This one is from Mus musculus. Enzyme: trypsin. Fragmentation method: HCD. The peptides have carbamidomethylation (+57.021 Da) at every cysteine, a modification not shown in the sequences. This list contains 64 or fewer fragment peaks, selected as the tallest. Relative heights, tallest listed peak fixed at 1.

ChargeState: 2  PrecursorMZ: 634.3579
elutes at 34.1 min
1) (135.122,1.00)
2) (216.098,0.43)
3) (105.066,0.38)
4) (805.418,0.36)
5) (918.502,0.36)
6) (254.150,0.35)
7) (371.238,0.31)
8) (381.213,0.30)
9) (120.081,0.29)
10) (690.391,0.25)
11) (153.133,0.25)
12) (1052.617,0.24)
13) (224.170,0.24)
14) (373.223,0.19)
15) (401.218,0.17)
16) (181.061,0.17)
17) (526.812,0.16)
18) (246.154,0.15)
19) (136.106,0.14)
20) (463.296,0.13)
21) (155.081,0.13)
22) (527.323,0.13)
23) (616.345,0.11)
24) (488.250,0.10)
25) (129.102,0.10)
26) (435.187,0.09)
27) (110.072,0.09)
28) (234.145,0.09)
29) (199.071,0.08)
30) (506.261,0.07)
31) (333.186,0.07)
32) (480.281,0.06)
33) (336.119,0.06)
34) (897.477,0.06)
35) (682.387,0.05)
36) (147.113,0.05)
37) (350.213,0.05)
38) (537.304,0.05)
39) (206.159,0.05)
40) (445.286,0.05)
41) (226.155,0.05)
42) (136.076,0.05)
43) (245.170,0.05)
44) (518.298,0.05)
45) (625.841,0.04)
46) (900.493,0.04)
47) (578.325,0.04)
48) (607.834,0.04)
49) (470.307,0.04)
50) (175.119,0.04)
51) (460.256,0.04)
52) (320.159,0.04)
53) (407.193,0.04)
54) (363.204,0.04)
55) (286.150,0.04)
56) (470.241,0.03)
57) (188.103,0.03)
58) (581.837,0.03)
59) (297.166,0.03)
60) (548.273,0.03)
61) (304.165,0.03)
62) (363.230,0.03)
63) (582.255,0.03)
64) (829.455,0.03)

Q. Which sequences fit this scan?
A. SQK(+6.02)IDYGVFAK(+6.02) (confidence 0.99)

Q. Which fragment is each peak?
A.
120.081  imm. F
135.122  y1-H2O
136.076  imm. Y
136.106  y1-NH3
153.133  y1
188.103  a2
199.071  b2-NH3
206.159  y2-H2O
216.098  b2
224.170  y2
304.165  internal GVF
320.159  internal YGV
333.186  b3-NH3
336.119  internal DYG
350.213  b3
363.230  internal K(+6.02)ID
371.238  y3
435.187  internal DYGV
445.286  b4-H2O
463.296  b4
470.307  y4
518.298  y9-NH3^2+
526.812  y9^2+
527.323  y5
578.325  b5
581.837  y10-H2O^2+
625.841  parent-NH3^2+
690.391  y6
805.418  y7
897.477  b8
900.493  y8-H2O
918.502  y8
1052.617  y9

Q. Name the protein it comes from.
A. Osteomodulin (Omd, O35103), residues 129 to 139.

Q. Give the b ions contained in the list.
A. b2, b3, b4, b5 and b8.